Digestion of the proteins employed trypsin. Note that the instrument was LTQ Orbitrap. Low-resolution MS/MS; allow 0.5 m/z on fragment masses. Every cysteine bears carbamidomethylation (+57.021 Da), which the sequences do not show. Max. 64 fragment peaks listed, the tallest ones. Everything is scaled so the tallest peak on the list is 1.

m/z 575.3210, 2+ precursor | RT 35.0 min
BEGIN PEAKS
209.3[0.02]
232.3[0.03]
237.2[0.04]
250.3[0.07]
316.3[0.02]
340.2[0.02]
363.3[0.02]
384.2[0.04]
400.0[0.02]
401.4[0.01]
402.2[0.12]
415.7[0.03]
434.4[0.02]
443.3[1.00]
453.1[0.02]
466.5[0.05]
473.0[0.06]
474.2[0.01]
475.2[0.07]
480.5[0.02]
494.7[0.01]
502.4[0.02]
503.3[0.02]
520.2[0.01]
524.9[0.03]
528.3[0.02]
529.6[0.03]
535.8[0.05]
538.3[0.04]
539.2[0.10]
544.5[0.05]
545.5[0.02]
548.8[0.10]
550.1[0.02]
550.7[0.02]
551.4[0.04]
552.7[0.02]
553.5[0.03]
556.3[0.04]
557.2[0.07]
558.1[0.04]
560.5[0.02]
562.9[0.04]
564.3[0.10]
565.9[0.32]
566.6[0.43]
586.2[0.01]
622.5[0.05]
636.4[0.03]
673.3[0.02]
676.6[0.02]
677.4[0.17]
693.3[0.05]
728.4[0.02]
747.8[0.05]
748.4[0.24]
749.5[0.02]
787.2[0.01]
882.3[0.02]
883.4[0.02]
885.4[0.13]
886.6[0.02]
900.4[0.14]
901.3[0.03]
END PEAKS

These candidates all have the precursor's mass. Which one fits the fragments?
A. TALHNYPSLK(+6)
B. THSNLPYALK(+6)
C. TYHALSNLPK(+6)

TYHALSNLPK(+6), choice C.

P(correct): 0.99
Matched peaks:
| m/z | ion |
|---|---|
| 250.3 | y2 |
| 564.3 | y5 |
| 677.4 | y6 |
| 748.4 | y7 |
| 885.4 | y8 |
| 443.3 | y8^2+ |
| 524.9 | y9^2+ |
| 402.2 | b3 |
| 473.0 | b4 |
| 900.4 | b8 |
| 384.2 | b3-18 |
| 883.4 | b8-17 |
| 237.2 | a2 |
| 566.6 | prec-18^2+ |
| 474.2 | b4 13C |
| 749.5 | y7 13C |
| 901.3 | b8 13C |